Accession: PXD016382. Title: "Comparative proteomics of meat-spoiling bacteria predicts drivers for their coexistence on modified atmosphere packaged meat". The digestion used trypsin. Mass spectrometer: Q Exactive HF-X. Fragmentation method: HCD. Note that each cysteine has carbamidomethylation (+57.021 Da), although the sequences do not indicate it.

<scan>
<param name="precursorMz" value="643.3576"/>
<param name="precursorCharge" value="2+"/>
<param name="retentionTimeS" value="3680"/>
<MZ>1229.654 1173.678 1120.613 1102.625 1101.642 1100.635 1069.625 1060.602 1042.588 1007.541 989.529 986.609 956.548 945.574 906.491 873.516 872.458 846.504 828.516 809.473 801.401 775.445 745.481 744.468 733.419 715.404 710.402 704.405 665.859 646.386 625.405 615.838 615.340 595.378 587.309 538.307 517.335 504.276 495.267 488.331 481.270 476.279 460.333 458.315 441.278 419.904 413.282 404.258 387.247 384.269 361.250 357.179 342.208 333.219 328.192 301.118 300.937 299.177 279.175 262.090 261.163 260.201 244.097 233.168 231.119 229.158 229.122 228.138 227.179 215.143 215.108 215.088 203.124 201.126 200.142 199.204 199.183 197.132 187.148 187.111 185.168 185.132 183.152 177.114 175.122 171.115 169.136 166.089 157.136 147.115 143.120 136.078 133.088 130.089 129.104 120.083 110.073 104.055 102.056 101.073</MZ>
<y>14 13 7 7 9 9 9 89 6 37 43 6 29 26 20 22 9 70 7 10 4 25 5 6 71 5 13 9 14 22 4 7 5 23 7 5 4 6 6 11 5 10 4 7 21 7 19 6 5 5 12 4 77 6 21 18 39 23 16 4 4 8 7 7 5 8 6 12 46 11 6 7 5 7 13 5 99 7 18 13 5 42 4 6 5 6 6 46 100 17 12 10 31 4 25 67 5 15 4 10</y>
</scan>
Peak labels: 102.056 = imm(E) | 104.055 = imm(M) | 120.083 = imm(F) | 166.089 = y1+ | 261.163 = y2-H2O+ | 279.175 = y2+ | 460.333 = a4+ | 488.331 = b4+ | 495.267 = b9-H2O++ | 504.276 = b9++ | 704.405 = b6+ | 775.445 = b7+ | 906.491 = b8+ | 989.529 = b9-H2O+ | 1007.541 = b9+ | 1102.625 = b10-H2O+ | 1120.613 = b10+
Top hit: KLFVSEAMTIF
Estimated confidence: 99%
Formula: C61H96N12O16S; Share of listed intensity explained: 19%; Neutral mass: 1284.701 Da